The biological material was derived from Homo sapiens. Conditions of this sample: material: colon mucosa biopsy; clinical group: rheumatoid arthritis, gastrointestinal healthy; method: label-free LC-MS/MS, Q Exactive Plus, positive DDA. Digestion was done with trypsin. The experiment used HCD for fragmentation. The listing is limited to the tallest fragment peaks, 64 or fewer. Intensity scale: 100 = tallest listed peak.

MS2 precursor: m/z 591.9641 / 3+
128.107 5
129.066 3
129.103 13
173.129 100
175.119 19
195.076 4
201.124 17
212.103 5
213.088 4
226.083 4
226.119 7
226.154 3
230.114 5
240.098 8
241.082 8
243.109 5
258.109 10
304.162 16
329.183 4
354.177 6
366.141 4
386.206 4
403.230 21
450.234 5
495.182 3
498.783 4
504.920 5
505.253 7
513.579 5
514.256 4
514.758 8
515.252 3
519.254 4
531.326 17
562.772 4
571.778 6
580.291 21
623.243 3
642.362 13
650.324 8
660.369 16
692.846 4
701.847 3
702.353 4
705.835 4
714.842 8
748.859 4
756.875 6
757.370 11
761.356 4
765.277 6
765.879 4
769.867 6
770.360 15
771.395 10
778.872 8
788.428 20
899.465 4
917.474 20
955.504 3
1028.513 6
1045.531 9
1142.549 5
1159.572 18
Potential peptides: {"SLQER(cit)NQEQEKVER": "good"}
Molecular formula: C71H120N24O29 | Calculated mass: 1772.8653 Da | Error: +2.9 ppm | Matched intensity: 68% | Measured neutral mass: 1772.870 Da | Residues the ladder does not order: S1-L2, E4-R5
Peak labels: 175.119 [y1+] | 304.162 [y2+] | 403.230 [y3+] | 531.326 [y4+] | 660.369 [y5+] | 788.428 [y6+] | 917.474 [y7+] | 1045.531 [y8+] | 1159.572 [y9+] | 580.291 [y9++] | 201.124 [b2+] | 329.183 [b3+] | 386.206 [y3-NH3+] | 642.362 [y5-H2O+] | 771.395 [y6-NH3+] | 899.465 [y7-H2O+] | 450.234 [y7-H2O++] | 514.758 [y8-NH3++] | 1142.549 [y9-NH3+] | 571.778 [y9-NH3++] | 650.324 [y10-NH3++] | 714.842 [y11-NH3++] | 778.872 [y12-NH3++] | 173.129 [a2+] | 230.114 [int. QE-CO] | 240.098 [int. QE-H2O] | 243.109 [int. NQ] | 258.109 [int. QE]